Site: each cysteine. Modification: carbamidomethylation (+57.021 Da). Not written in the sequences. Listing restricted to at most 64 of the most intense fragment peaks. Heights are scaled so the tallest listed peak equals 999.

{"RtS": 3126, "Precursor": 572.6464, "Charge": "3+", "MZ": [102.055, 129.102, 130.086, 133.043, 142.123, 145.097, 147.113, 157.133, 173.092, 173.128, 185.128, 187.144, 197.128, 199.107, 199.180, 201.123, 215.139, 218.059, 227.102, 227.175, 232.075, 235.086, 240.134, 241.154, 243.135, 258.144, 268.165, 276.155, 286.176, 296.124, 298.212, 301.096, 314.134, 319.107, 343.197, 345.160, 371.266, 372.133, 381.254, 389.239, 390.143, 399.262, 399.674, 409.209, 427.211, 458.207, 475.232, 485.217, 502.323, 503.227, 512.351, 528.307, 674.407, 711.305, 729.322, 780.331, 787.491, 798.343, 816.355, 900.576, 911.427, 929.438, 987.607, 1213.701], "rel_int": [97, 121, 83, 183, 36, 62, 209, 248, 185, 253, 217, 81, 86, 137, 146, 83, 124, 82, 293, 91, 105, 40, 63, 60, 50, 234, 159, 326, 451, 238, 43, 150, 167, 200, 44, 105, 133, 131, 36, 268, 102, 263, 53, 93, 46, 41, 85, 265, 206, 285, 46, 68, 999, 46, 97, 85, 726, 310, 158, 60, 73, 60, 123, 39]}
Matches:
#1 IACGTPESIITALIEK, probability 0.99
Modified residues: only the fixed ones
Molecular formula: C75H130N18O25S
Monoisotopic mass: 1714.9175 Da
Precursor error: -0.1 ppm
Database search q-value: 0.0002
Precursor neutral mass: 1714.917 Da
Peptide ends: one end was not made by the enzyme
Labelled peaks:
y(1)	147.113
y(2)	276.155
y(3)	389.239
y(4)	502.323
y(6)	674.407
y(7)	787.491
y(8)	900.576
y(9)	987.607
y(11)	1213.701
b(2)	185.128
b(3)	345.160
b(5)	503.227
b(7)	729.322
b(8)	816.355
b(9)	929.438
y(1)-H2O	129.102
y(1)-NH3	130.086
y(2)-H2O	258.144
b(5)-H2O	485.217
b(7)-H2O	711.305
b(8)-H2O	798.343
b(9)-H2O	911.427
a(2)	157.133
a(5)	475.232
int. TA-CO	145.097
int. TA	173.092
int. SI-CO	173.128
int. IT-CO	187.144
int. IT-H2O	197.128
int. TP	199.107
int. II-CO	199.180
int. SI	201.123
int. IT	215.139
int. CG	218.059
int. PE	227.102
int. II	227.175
int. AC	232.075
int. IE	243.135
int. ITA-H2O	268.165
int. ITA	286.176
int. PES-H2O	296.124
int. ALI	298.212
int. CGT-H2O	301.096
int. PES	314.134
int. CGT	319.107
int. ACGT	390.143
int. IITA	399.262
imm(E)	102.055
imm(C(cam))	133.043

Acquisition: Digestion protease: trypsin. Measured on Q Exactive HF (HCD).